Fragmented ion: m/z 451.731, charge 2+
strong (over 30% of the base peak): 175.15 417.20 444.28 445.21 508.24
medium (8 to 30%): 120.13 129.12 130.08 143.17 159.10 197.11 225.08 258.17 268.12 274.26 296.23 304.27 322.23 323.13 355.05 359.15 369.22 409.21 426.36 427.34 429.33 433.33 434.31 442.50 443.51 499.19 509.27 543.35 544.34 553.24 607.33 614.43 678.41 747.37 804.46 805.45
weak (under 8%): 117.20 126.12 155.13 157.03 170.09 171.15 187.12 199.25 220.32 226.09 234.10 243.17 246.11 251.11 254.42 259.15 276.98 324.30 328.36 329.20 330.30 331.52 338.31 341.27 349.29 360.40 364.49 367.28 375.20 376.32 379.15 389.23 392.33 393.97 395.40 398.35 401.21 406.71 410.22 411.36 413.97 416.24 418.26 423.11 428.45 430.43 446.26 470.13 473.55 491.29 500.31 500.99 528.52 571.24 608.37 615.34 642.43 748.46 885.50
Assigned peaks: y1 = 175.15 | y2 = 322.23 | y3 = 508.24 | y4 = 607.33 | y5 = 678.41 | b2 = 225.08 | b3 = 296.23 | b4 = 395.40 | a2 = 197.11 | a3 = 268.12 | a4 = 367.28 | y4++ or y2-H2O = 304.27 | imm W = 159.10 | y3 M+1 = 509.27 | y4 M+1 = 608.37
Call: (-17.03)-QLAVWM(+15.99)R (98%)
Chemical formula: C41H63N11O10S
Matched intensity: 26%
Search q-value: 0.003

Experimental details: Protein digestion was performed with trypsin. Instrument: Orbitrap Fusion, HCD. Fragments were measured at unit resolution, so match them within 0.5 m/z.